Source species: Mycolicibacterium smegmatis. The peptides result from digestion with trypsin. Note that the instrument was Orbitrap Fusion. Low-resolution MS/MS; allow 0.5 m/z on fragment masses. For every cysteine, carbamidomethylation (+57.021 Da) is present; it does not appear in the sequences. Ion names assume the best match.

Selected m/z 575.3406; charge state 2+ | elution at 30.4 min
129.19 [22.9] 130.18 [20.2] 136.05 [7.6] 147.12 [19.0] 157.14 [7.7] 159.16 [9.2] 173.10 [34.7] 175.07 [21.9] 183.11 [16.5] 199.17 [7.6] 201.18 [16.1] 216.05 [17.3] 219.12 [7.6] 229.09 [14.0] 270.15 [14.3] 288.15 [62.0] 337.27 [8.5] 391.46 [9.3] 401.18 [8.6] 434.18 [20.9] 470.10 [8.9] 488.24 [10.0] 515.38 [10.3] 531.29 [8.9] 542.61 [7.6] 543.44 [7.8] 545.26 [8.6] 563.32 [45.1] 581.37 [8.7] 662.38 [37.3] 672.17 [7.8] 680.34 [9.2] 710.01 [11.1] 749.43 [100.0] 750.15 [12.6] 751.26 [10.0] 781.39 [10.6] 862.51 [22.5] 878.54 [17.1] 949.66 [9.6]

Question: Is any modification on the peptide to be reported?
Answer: No.

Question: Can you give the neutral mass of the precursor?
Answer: Mass (neutral) 1148.667 Da, computed as (m/z − 1.00728) × 2.

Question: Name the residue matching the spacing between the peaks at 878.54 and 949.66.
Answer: Here the gap is 71.12, a match for alanine (A) with its residue mass of 71.04.

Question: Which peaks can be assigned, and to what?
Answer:
157.14,y1-H2O
173.10,a2
175.07,y1
183.11,b2-H2O
201.18,b2
391.46,y7++
470.10,b5
488.24,b10++
581.37,y5
680.34,y6
781.39,y7 or b8
878.54,y8
949.66,y9

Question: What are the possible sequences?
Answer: VTAPTVVIHGR (prob. 0.99)

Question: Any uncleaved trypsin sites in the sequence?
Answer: There are none.

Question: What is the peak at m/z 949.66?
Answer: Ion y9 is the peak at m/z 949.66: the last 9 residues (APTVVIHGR), charge 1+.